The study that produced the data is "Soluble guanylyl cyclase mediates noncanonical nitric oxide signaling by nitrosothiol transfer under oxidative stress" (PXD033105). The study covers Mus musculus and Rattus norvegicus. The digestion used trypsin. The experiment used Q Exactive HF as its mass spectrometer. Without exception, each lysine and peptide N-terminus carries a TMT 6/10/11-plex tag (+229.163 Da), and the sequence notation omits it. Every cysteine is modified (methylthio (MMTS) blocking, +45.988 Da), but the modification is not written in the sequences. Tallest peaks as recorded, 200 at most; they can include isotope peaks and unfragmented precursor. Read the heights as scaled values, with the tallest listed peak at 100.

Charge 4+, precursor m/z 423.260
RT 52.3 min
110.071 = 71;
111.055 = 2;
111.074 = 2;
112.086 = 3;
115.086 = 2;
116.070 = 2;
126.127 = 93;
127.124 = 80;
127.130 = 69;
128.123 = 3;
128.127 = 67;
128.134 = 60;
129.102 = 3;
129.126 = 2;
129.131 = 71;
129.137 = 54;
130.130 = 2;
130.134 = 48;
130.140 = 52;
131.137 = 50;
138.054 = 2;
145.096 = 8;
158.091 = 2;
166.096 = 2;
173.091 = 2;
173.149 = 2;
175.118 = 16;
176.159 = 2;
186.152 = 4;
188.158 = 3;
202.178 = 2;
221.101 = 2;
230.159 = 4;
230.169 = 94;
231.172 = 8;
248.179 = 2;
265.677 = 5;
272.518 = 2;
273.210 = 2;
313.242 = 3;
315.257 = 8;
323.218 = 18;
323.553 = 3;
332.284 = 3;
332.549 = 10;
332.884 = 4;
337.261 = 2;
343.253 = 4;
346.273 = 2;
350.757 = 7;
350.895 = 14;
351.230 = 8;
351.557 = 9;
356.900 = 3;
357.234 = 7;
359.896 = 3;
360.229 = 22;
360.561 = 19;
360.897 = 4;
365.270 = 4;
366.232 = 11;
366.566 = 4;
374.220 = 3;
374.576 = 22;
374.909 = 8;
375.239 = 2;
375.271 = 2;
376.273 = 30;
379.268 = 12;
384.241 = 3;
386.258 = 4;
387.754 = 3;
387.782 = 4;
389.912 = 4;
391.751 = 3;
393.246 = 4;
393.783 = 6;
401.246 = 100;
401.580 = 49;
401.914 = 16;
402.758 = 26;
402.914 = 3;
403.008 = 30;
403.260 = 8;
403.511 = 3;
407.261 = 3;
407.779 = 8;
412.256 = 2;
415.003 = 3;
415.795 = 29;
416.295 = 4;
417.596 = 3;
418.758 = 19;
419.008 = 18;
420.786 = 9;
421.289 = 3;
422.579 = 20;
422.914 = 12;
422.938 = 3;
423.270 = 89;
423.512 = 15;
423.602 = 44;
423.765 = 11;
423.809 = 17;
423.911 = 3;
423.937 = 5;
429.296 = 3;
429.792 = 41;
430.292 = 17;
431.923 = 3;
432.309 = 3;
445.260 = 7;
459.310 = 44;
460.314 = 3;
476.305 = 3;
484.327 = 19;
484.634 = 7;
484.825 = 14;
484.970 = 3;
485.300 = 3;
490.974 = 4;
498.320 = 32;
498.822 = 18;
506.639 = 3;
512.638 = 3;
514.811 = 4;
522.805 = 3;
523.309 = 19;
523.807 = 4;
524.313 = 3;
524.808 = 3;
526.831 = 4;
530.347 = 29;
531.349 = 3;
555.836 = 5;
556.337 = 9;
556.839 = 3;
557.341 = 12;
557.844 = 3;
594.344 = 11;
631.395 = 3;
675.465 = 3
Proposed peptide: IKGTHTAM[+15.9949]K, 99%
Molecular formula: C66[13C]12H135N16[15N]3O19S
Monoisotopic mass: 1689.0216 Da
Cleavages seen: 8 of 8
Order not shown by the fragments: none
Peak annotations:
| m/z | ion |
|---|---|
| 110.07 | imm(H) |
| 111.07 | imm(H) 13C |
| 126.13 | tag reporter |
| 127.12 | tag reporter |
| 127.13 | tag reporter |
| 128.12 | tag reporter |
| 128.13 | tag reporter |
| 128.13 | tag reporter |
| 129.13 | tag reporter |
| 129.13 | tag reporter |
| 129.14 | tag reporter |
| 130.13 | tag reporter |
| 130.13 | tag reporter |
| 130.14 | tag reporter |
| 131.14 | tag reporter |
| 230.17 | tag ion |
| 231.17 | tag ion 13C |
| 315.26 | a_1 |
| 332.55 | b_5(3+) |
| 332.88 | b_5(3+) 13C |
| 343.25 | b_1 |
| 350.76 | b_2(2+) |
| 366.23 | b_6(3+) |
| 366.57 | b_6(3+) 13C |
| 376.27 | y_1 |
| 379.27 | b_3(2+) |
| 389.91 | b_7(3+) |
| 407.26 | parent-CH4SO(4+) |
| 418.76 | parent-H2O(4+) |
| 419.01 | parent-NH3(4+) |
| 420.79 | b_4-H2O(2+) |
| 421.29 | b_4-H2O(2+) 13C |
| 429.79 | b_4(2+) |
| 430.29 | b_4(2+) 13C |
| 459.31 | y_2-CH4SO |
| 460.31 | y_2-CH4SO 13C |
| 498.32 | b_5(2+) |
| 498.82 | b_5(2+) 13C |
| 523.31 | y_2 |
| 524.31 | y_2 13C |
| 530.35 | y_3-CH4SO |
| 531.35 | y_3-CH4SO 13C |
| 594.34 | y_3 |
| 631.40 | y_4-CH4SO |